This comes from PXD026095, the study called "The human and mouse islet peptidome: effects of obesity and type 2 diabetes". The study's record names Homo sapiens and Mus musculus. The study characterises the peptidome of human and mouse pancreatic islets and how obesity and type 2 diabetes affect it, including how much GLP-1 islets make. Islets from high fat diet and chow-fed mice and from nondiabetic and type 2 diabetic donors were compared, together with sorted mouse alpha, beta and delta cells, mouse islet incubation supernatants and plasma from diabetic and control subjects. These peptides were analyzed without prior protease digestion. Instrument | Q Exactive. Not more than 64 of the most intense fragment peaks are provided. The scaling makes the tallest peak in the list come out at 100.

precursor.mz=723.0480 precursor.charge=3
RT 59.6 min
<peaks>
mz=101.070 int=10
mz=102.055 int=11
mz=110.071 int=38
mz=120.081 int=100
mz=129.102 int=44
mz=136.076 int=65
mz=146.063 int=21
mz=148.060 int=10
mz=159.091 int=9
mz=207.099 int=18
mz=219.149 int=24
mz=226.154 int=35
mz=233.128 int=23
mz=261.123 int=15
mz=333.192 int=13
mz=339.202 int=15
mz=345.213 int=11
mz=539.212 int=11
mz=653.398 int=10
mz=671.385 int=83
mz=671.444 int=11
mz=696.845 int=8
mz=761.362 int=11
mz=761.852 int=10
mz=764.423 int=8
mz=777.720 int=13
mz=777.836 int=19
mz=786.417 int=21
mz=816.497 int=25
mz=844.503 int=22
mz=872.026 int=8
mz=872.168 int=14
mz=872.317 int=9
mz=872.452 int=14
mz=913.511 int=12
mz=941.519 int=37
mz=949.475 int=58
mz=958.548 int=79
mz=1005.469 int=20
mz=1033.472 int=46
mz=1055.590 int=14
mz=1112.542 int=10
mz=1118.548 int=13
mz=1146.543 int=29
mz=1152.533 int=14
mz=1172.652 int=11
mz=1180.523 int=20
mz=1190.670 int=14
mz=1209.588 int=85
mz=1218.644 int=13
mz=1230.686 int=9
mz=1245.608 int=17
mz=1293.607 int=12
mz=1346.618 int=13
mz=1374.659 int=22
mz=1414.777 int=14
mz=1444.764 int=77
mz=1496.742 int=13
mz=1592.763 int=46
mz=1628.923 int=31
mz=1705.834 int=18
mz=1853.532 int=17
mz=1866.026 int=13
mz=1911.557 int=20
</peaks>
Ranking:
* KRLGELFNPYYDPLQWK [90%]
Elemental formula: C104H151N25O26
Theoretical neutral mass: 2166.1262 Da
Mass error: -1.9 ppm
Explained intensity: 51%
Cleavages seen: 7 of 16
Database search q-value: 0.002
Protein's organism: Homo sapiens
Neutral mass: 2166.122 Da
Peak labels: 120.081 is imm F, 1209.588 is y(9), 671.385 is y(5), 958.548 is b(8), 136.076 is imm Y, 949.475 is y(7), 129.102 is y(1)-H2O, 941.519 is b(8)-NH3, 219.149 is b(4)-H2O++, 233.128 is int. PY-CO, 844.503 is b(7), 786.417 is y(6), 261.123 is int. PY, 339.202 is int. PLQ, 1190.670 is a(10), 1055.590 is b(9), 1496.742 is b(12), 1218.644 is b(10), 333.192 is y(2), 102.055 is imm E, 539.212 is int. PYYD, 101.070 is imm Q, 1112.542 is y(8), 159.091 is imm W